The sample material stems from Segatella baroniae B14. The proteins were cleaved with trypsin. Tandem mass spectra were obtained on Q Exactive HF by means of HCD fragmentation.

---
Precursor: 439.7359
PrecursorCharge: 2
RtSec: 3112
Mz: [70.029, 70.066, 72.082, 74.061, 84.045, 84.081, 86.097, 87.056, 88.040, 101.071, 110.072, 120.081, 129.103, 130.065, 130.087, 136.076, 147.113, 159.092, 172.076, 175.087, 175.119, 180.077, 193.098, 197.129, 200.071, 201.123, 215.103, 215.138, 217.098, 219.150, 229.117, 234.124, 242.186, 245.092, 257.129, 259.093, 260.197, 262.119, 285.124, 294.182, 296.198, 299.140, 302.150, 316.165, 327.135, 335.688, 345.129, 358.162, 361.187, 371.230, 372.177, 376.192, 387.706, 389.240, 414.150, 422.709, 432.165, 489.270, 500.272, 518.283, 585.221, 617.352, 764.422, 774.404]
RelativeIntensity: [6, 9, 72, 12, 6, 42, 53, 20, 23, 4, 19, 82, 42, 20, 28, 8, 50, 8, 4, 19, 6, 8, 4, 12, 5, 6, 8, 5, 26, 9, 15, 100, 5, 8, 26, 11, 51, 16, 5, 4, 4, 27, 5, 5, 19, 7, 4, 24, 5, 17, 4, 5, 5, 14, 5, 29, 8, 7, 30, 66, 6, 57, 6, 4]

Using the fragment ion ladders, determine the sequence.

At charge 2+, a precursor m/z of 439.7359 gives a neutral mass of 877.457 Da.

y ions read from the C-terminal end; the starting point is water plus a proton (19.018):
y1 147.113: +128.095 = K
y2 260.197: +113.084 = L/I
y3 389.240: +129.043 = E
y4 518.283: +129.043 = E
y5 617.352: +99.069 = V
y6 764.422: +147.070 = F
Spacing between the final y ion and MH+: 114.04 = N

b series, N-terminal residue first, counted from a proton (1.007):
b2 262.119: +261.112 = a gap consistent with F + N
b3 361.187: +99.068 = V

Result: NFVEELK, 877.455 Da (calculated). The masses do not tell L from I, so that choice is not read from the ladders.

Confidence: very strong
Peaks accounted for: a2 at 234.124; imm F at 120.081; imm V at 72.082; y4 at 518.283; y5 at 617.352; imm L/I at 86.097; y2 at 260.197; y1 at 147.113; y1-H2O at 129.103; imm K-NH3 at 84.081; y4-H2O at 500.272; y1-NH3 at 130.087; int(VEE) at 358.162; a1 at 87.056; y3-H2O at 371.230; b2 at 262.119; int(VE) at 229.117; y3 at 389.240; int(EE) at 259.093; b2-NH3 at 245.092; int(VE-CO) at 201.123; imm E-H2O at 84.045; y6 at 764.422; y2-H2O at 242.186; b3 at 361.187; int(EEL) at 372.177